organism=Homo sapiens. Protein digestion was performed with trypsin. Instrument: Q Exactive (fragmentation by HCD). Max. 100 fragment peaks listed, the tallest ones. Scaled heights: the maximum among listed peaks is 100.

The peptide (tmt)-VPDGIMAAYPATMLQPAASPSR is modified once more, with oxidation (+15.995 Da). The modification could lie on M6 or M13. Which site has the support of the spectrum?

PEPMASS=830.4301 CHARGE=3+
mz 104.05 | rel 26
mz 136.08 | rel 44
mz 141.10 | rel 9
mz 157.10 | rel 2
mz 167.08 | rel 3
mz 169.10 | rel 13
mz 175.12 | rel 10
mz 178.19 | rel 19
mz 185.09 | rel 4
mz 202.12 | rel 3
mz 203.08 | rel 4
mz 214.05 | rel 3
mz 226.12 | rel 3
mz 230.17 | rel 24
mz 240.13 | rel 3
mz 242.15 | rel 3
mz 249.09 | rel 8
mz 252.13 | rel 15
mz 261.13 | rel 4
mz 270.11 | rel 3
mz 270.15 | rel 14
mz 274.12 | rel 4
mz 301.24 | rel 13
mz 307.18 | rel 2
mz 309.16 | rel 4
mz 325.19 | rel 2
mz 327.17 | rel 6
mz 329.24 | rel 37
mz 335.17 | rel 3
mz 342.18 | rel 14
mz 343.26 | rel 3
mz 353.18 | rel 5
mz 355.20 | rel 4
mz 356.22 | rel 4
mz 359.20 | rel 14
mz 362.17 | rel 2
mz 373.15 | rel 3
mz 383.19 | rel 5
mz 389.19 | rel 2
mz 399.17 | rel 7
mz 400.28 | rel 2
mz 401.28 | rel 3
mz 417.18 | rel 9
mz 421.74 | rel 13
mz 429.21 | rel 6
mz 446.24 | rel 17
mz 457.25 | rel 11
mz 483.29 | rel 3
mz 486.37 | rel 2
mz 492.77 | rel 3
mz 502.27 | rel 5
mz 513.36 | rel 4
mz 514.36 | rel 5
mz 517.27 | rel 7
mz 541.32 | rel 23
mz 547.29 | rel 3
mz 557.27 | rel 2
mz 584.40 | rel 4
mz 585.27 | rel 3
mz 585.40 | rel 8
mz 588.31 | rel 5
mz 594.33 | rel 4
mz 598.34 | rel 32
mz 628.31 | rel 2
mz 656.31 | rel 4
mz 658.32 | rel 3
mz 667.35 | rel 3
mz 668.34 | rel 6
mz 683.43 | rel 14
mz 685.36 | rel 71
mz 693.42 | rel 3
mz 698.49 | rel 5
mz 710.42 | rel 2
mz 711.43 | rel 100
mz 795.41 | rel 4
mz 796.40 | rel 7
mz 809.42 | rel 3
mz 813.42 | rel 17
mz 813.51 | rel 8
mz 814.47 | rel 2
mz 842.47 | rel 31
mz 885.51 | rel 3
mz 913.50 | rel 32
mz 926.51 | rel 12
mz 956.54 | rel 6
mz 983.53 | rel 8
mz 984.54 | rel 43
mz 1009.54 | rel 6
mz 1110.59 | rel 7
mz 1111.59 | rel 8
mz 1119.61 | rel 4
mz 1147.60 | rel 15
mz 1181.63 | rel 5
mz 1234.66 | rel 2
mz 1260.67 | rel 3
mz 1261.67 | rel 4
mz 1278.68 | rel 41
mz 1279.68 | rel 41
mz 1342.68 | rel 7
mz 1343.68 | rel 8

The modification must be on M13, not on M6, to fit b6 at 842.47, b7 at 913.50 and b8 at 984.54. Site assignment: M13 ((tmt)-VPDGIMAAYPATM(ox)LQPAASPSR).

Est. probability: 99%
Peak identities:
b5: 711.43
y7: 685.36
immonium Y: 136.08
b8: 984.54
y13-CH4SO iso1: 1279.68
y13-CH4SO: 1278.68
b1: 329.24
b4: 598.34
b7: 913.50
b6: 842.47
immonium M: 104.05
cleaved tag: 230.17
b3: 541.32
y8: 813.42
y4: 446.24
internal-PAT-H2O: 252.13
b9: 1147.60
y3-NH3: 342.18
a5: 683.43
internal-PAT: 270.15
y3: 359.20
a1: 301.24
internal-PA: 169.10
y9: 926.51
y1: 175.12
internal-PA-CO: 141.10
internal-DGIM: 417.18
y13 iso1: 1343.68
y11-CH4SO iso1: 1111.59
internal-TM(ox): 249.09
y11-CH4SO: 1110.59
y13: 1342.68
y5: 517.27
y8-NH3: 796.40
y4-NH3: 429.21
y10-CH4SO: 1009.54
a8: 956.54
y7-NH3: 668.34
internal-PAAS: 327.17
internal-PDGI: 383.19
y6: 588.31
y12-CH4SO: 1181.63
a9: 1119.61
internal-MAA: 274.12
internal-MA: 203.08
internal-SP: 185.09
y8-H2O: 795.41
internal-YP: 261.13
internal-PDGIMA: 585.27
internal-LQ: 242.15
internal-SP-H2O: 167.08
internal-PDG: 270.11
internal-PATM(ox)LQ: 658.32
a7: 885.51
internal-QP: 226.12
y7-H2O: 667.35
internal-PAA: 240.13
b5-H2O: 693.42
internal-SP-CO: 157.10
a6: 814.47
internal-M(ox)LQ: 389.19
internal-TM(ox)L: 362.17